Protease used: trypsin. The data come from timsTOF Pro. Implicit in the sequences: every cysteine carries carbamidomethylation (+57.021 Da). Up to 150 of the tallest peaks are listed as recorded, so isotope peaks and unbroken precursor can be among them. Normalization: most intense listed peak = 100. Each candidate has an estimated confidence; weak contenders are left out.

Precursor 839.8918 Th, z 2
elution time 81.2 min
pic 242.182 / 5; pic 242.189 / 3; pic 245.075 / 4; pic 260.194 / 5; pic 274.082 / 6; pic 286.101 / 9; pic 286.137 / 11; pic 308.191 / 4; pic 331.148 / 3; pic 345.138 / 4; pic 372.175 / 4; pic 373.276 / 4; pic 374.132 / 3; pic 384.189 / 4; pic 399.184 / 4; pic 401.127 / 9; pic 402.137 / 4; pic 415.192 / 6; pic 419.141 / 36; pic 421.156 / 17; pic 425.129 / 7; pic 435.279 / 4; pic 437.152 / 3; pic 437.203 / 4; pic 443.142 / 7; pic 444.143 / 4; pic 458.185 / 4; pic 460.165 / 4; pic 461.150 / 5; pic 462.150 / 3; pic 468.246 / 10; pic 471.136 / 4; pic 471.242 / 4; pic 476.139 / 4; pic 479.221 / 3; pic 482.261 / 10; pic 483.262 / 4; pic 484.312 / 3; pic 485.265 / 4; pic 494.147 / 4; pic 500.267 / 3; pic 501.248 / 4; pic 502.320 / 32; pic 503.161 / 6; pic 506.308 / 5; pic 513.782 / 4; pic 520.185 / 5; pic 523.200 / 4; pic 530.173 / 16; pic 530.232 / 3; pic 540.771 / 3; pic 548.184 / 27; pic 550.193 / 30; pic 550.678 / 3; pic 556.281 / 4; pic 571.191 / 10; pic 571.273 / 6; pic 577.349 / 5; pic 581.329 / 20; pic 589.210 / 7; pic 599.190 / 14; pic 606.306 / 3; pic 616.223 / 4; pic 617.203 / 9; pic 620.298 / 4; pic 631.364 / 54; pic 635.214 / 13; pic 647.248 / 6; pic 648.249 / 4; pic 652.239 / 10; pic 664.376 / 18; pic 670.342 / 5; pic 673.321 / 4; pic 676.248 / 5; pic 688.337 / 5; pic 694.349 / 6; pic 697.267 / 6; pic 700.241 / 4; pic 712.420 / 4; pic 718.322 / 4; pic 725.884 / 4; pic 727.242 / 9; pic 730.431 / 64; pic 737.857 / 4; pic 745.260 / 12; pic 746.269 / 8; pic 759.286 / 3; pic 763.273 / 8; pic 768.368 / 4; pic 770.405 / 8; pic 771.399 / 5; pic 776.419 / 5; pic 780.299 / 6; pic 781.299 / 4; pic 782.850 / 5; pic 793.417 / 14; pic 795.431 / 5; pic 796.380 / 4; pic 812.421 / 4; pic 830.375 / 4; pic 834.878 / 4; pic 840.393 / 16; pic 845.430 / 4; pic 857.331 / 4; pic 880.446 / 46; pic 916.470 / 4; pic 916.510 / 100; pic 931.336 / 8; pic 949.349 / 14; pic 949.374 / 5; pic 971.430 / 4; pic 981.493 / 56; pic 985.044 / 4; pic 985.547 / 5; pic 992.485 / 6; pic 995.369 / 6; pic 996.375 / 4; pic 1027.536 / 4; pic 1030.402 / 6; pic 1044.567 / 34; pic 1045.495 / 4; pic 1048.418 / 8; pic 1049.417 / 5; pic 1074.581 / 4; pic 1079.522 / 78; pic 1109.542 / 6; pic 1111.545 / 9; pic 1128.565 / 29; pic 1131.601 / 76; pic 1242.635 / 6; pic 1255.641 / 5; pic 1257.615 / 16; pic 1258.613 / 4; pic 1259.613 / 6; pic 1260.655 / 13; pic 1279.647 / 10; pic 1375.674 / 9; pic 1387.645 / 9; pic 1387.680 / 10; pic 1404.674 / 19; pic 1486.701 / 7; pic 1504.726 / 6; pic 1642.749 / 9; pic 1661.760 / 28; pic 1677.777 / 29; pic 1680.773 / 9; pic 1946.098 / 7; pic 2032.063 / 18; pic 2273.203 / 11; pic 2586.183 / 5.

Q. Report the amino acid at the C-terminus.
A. Lysine [K].

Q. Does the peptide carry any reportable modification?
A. Modifications to report: none.

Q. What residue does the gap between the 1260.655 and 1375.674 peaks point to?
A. The step is 115.019; aspartate (D) has residue mass 115.027 and matches it.

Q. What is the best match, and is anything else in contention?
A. SSEDESQWVEELLK
Confidence: secure, 99%
Alternatives: none

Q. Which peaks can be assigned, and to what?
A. 260.194: y2 | 373.276: y3 | 502.320: y4 | 631.364: y5 | 730.431: y6 | 916.510: y7 | 1044.567: y8 | 1131.601: y9 | 1260.655: y10 | 1375.674: y11 | 688.337: y11^2 | 1504.726: y12 | 796.380: y13^2 | 419.141: b4 | 548.184: b5 | 635.214: b6 | 763.273: b7 | 949.349: b8 | 1048.418: b9 | 484.312: y4-18 | 712.420: y6-18 | 1027.536: y8-17 | 513.782: y8-18^2 | 1242.635: y10-18 | 1486.701: y12-18 | 286.101: b3-18 | 401.127: b4-18 | 530.173: b5-18 | 617.203: b6-18 | 745.260: b7-18 | 931.336: b8-18 | 1030.402: b9-18 | 520.185: a5 | 245.075: internal ED | 345.138: internal ESQ | 372.175: internal EEL | 460.165: internal DESQ | 461.150: internal SEDE | 471.242: internal VEEL | 501.248: internal SQWV | 746.269: b7-18 iso1 | 1049.417: b9 iso1
Probable second peptide in the scan: DAVITVPAFFNQAER (2+), giving 286.137: b3 | 500.267: b5 | 1079.522: y9 | 1279.647: y11